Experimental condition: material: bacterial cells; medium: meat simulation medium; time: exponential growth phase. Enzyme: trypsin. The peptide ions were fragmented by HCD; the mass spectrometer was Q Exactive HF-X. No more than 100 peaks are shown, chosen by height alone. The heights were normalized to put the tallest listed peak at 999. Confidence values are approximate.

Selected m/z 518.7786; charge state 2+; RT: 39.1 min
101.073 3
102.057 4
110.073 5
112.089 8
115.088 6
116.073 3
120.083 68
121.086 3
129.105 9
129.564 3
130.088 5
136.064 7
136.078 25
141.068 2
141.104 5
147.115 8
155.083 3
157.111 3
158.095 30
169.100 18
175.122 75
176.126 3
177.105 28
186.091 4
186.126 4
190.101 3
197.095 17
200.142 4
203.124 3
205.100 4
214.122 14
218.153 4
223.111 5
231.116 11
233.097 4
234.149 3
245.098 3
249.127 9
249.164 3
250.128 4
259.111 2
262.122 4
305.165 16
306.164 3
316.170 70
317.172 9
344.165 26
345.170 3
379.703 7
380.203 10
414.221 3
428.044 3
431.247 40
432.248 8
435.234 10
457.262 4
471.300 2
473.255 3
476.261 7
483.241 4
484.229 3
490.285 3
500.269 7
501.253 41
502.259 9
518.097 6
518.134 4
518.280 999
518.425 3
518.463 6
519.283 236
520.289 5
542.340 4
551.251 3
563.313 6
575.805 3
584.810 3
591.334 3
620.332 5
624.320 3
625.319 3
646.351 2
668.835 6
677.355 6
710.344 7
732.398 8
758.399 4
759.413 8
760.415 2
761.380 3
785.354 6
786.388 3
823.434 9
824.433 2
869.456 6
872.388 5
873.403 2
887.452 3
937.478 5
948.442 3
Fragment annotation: [(147.115, "y1+ +K"), (234.149, "y2+ +S"), (563.313, "y5+ +SEL"), (710.344, "y6+ +M[+15.9949]"), (823.434, "y7+ +L"), (937.478, "y8+ +N"), (214.122, "b2+ +VN"), (129.105, "y1-H2O+"), (130.088, "y1-NH3+"), (646.351, "y6-CH4SO+"), (197.095, "b2-NH3+"), (786.388, "b7-NH3+"), (186.126, "a2+"), (102.057, "imm E"), (824.433, "y7+ isotope")]
Likeliest peptide: VNLM[+15.9949]SELSK (confidence 90%)
Modified residues: oxidation on M4; Formula: C43H77N11O16S; Calculated monoisotopic mass: 1035.5270 Da; Bond coverage: 6 of 8; From protein: Signal recognition particle receptor FtsY (ftsY, A0A1D2KXM9); Measured neutral mass: 1035.543 Da; Order not shown by the fragments: S5-L7